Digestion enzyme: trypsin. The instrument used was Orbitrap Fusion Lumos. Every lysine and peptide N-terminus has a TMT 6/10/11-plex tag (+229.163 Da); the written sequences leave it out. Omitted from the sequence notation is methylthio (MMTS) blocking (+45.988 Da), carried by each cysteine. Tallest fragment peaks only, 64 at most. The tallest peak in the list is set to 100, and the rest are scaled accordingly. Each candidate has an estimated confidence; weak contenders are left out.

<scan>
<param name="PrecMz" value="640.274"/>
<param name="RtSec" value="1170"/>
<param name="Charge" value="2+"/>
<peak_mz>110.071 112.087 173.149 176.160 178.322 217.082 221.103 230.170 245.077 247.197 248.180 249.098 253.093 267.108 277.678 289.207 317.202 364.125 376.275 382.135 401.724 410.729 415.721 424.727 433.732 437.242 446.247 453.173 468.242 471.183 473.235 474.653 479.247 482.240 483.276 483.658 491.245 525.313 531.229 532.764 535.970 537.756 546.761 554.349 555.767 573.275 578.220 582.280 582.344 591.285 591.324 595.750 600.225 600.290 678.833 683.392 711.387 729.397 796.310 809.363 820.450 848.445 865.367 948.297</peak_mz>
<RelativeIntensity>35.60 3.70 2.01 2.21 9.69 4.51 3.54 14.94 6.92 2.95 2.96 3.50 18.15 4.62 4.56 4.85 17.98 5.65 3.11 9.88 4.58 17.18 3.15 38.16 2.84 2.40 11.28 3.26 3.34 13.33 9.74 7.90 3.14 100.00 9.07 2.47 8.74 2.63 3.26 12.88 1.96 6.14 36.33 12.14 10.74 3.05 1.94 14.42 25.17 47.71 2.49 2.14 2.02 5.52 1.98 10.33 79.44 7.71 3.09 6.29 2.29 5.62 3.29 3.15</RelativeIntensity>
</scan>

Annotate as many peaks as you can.
Imm-H: 110.071
internal DE-CO: 217.082
intact tag: 230.170
internal DE: 245.077
internal EH-H2O: 249.098
internal HD: 253.093
internal EH: 267.108
a1: 289.207
b1: 317.202
internal PS(ph)V: 364.125
internal EHD: 382.135
b6-H3PO4++: 424.727
y4-H2O: 453.173
y4: 471.183
b7-H3PO4++: 482.240
b3-H3PO4: 483.276
b7++: 531.229
b8-H3PO4++: 546.761
b4-H3PO4: 582.344
precursor-H3PO4++: 591.285
b8++: 595.750
y5: 600.225
b5-H3PO4: 711.387
b5: 809.363
b6-H3PO4: 848.445
y8-H3PO4: 865.367

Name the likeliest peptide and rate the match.
SPS(ph)VEHDEA, probability 0.90; alternatively S(ph)PSVEHDEA, probability 0.05
The doubt is over which residue is modified.

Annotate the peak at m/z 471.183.
The peak at m/z 471.183 is assigned to y4, which represents the last 4 residues (HDEA), charge 1+.

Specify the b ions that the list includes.
b1, b5, b7 and b8.

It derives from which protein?
Smoothelin-like protein 2 (Smtnl2, Q8CI12), residues 129 to 137.